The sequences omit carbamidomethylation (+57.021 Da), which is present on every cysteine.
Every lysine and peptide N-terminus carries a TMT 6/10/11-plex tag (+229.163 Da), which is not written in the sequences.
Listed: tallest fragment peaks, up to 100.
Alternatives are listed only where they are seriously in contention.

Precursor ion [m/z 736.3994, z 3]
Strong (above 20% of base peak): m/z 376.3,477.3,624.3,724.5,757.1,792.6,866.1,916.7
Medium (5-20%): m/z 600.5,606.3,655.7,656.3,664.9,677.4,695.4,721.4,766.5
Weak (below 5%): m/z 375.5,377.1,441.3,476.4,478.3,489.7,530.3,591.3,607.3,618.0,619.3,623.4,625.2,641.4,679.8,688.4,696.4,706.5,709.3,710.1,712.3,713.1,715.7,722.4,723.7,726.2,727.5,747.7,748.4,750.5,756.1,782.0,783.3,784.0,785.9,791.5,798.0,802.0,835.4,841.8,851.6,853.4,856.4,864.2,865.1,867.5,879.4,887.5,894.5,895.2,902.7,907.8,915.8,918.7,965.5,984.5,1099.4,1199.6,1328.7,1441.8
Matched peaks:
y1 376.3
y2 477.3
y3 624.3
y4 695.4
y5 766.5
y6 879.4
b3 619.3
b4 706.5
b6 984.5
b8 1199.6
b8++ 600.5
b9++ 664.9
b10 1441.8
b10++ 721.4
b11++ 757.1
b12++ 792.6
b13++ 866.1
b14++ 916.7
y3-H2O 606.3
y12-H2O++ 785.9
b9-H2O++ 655.7
b10-H2O++ 712.3
y1 isotope 377.1
y3-H2O isotope 607.3
y3 isotope 625.2
y4 isotope 696.4
Proposed sequence: EFLSFMNTELAAFTK
Probability correct: 99%
Other candidates: none close
Monoisotopic mass: 2206.1750 Da; Precursor mass error: +0.6 ppm; Explained intensity: 77%; Cleavages seen: 10 of 14; Measured neutral mass: 2206.176 Da; Cleavage: one end was not made by the enzyme

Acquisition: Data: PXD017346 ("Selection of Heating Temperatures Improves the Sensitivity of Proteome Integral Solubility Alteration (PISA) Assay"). The sample analysed here came from Homo sapiens. The sample: material: cell line lysate. Protease for the digest: trypsin. Instrument: Orbitrap Fusion, CID. Low-resolution MS/MS; allow 0.5 m/z on fragment masses.